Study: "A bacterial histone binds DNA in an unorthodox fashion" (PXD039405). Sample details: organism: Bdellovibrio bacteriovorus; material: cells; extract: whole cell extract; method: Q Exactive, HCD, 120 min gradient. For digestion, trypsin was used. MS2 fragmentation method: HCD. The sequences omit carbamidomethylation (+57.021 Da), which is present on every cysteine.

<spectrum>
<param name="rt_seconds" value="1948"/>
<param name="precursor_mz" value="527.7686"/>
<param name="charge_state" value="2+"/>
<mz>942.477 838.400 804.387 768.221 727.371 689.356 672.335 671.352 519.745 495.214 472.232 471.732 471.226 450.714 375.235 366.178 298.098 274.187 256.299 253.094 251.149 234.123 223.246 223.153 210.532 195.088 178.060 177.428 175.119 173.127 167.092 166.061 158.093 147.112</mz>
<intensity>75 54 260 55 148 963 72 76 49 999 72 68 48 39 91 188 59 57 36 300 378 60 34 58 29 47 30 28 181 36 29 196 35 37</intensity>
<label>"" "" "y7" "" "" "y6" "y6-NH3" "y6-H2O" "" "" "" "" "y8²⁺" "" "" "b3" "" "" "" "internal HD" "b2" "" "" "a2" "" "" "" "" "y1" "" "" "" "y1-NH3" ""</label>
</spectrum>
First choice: IHDPTTTNR [99%]
Elemental formula: C43H71N15O16
Calculated mass: 1053.5203 Da
Backbone bonds with an ion: 4 of 8
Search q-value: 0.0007
Neutral mass: 1053.523 Da